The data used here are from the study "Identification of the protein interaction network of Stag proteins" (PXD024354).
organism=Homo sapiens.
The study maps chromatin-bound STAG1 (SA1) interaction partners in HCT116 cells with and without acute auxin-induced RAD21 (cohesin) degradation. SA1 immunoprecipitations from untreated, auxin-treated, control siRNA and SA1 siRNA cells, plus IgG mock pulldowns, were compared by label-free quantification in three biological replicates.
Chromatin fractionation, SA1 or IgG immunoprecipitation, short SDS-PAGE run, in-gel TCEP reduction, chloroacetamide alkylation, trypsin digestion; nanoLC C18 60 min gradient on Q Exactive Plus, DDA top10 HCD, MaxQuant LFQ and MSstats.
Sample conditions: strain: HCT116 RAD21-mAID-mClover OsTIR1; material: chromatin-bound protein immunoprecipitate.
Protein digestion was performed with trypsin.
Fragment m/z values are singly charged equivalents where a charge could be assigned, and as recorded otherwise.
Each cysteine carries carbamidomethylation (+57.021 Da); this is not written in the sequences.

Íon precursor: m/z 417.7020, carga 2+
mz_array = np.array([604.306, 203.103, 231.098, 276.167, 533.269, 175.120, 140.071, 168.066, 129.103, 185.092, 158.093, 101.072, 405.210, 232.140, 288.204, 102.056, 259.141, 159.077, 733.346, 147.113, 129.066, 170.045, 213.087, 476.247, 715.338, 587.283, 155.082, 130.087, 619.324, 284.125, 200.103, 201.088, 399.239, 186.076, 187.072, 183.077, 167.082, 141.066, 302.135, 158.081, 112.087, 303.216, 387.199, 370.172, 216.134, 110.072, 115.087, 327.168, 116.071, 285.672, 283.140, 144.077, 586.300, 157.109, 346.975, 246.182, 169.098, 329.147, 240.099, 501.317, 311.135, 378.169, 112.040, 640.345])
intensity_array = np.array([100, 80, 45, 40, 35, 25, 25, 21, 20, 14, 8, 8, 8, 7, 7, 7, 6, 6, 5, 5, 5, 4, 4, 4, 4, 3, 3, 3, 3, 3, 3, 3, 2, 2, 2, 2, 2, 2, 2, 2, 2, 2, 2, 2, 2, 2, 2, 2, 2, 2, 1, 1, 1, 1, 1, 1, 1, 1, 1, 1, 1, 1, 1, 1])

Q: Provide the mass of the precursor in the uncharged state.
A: Multiplying (m/z − 1.00728) by 2 gives a neutral mass of 833.389 Da.

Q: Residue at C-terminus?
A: Residue: arginine (R).

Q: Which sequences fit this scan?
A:
1) TEAGAETR (0.99)

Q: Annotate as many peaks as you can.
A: 175.120 y1, 276.167 y2, 405.210 y3, 476.247 y4, 533.269 y5, 604.306 y6, 733.346 y7, 231.098 b2, 302.135 b3, 157.109 y1-H2O, 158.093 y1-NH3, 259.141 y2-NH3, 387.199 y3-H2O, 586.300 y6-H2O, 587.283 y6-NH3, 715.338 y7-H2O, 213.087 b2-H2O, 284.125 b3-H2O, 203.103 a2, 101.072 internal AG-CO, 129.066 internal AG, 183.077 internal EA-H2O, 200.103 internal AGA, 201.088 internal EA, 329.147 internal EAGA, 102.056 imm. E, 112.087 imm. R-NH3

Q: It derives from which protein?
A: ATP-dependent RNA helicase DDX24 (DDX24, Q9GZR7), residues 279 to 286.